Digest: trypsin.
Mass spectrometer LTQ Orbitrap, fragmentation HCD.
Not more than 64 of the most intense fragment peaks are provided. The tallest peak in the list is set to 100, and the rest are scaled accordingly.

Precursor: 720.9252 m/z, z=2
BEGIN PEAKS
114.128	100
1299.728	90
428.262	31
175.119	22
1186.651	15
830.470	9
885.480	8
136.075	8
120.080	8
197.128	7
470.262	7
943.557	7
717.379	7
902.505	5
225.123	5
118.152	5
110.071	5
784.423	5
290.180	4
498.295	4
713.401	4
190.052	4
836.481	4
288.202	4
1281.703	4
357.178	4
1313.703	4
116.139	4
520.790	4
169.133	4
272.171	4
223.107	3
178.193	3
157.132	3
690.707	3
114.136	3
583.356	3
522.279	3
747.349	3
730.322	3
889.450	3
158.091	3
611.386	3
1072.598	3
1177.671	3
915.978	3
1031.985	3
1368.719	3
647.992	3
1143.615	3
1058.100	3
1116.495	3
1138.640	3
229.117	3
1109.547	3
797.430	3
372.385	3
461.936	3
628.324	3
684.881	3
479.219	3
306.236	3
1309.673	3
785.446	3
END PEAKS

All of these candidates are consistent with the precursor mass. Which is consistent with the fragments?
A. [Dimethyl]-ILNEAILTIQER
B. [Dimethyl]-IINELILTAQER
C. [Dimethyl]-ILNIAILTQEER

B, namely [Dimethyl]-IINELILTAQER.

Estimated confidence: 90%
Fragment assignments: 114.128 a1+, 158.091 y1-NH3+, 175.119 y1+, 357.178 int INE, 470.262 int INEL, 498.295 b4+, 611.386 b5+, 717.379 y6+, 830.470 y7+, 943.557 y8+, 1072.598 y9+, 1186.651 y10+, 1281.703 y11-H2O+, 1299.728 y11+